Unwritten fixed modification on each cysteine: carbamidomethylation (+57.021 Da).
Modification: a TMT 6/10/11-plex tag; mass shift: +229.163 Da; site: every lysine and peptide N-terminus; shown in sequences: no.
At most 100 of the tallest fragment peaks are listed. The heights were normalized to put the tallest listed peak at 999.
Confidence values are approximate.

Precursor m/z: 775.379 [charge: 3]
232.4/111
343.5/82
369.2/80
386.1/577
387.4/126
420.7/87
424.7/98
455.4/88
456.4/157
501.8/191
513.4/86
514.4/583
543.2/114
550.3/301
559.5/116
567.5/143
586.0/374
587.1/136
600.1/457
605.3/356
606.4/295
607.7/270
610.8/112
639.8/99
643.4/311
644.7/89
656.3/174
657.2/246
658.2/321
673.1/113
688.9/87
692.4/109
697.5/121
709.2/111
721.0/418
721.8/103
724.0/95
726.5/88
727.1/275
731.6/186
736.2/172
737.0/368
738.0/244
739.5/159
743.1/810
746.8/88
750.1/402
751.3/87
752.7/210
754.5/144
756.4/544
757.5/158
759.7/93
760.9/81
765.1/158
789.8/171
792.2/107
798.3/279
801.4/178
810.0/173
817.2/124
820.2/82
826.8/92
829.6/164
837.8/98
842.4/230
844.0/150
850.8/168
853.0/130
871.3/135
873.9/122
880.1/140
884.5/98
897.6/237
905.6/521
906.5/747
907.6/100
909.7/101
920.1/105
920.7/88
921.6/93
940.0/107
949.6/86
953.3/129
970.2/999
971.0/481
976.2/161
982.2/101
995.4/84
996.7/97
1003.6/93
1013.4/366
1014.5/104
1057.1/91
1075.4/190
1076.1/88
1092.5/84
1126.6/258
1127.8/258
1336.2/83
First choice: RASS[Phospho]EMGAVLEQLEQPNR
Certainty: tentative
Could also be: RAS[Phospho]SEMGAVLEQLEQPNR, tentative
Protein match: Protocadherin 17 (Pcdh17, Q5HZI5); Location: 1107-1124; Species: Mus musculus; Measured neutral mass: 2323.115 Da
Annotated peaks (first sequence): 386.1 (y3); 514.4 (y4); 643.4 (y5); 756.4 (y6); 884.5 (y7); 1013.4 (y8); 1126.6 (y9); 420.7 (b5²⁺); 550.3 (b8²⁺); 600.1 (b9²⁺); 656.3 (b10²⁺); 721.0 (b11²⁺); 905.6 (b14²⁺); 1075.4 (b17²⁺); 995.4 (y8-H2O); 970.2 (b15²⁺ or y17²⁺); 757.5 (y6 13C); 1014.5 (y8 13C)

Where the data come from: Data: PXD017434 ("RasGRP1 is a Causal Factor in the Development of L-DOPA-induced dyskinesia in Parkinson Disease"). The sample derives from Mus musculus. Enzyme used for proteolysis: trypsin. Fragmentation: CID; instrument: Orbitrap Fusion. Fragment tolerance: 0.5 m/z.